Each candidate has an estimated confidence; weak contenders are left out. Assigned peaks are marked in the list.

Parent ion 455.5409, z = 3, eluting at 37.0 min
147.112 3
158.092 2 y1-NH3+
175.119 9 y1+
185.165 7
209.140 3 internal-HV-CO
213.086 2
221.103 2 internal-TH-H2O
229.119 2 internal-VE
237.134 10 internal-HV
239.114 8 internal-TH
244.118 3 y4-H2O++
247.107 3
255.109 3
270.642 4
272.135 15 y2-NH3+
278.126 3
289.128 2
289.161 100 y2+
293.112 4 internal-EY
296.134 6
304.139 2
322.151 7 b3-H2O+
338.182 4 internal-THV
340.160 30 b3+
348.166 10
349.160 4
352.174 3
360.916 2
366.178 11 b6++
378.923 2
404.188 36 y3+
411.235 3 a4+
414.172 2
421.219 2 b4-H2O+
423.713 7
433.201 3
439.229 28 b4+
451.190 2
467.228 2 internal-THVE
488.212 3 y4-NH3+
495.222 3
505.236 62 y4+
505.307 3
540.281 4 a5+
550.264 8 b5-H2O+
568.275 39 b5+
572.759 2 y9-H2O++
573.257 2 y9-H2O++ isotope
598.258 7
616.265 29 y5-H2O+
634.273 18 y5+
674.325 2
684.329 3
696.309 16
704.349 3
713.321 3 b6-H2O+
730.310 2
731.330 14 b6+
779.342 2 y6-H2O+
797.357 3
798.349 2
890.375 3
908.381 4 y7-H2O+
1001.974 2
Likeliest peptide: TTHVEYETDNR, 0.98
Calculated mass: 1363.6004 Da
Mass error: +0.3 ppm
Residues the ladder does not order: T1-H3

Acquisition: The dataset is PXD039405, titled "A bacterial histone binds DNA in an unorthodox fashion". Experimental condition: organism: Bdellovibrio bacteriovorus; material: cells; extract: whole cell extract; method: Q Exactive, HCD, 120 min gradient. Protein digestion was performed with trypsin. The fragments were produced by HCD.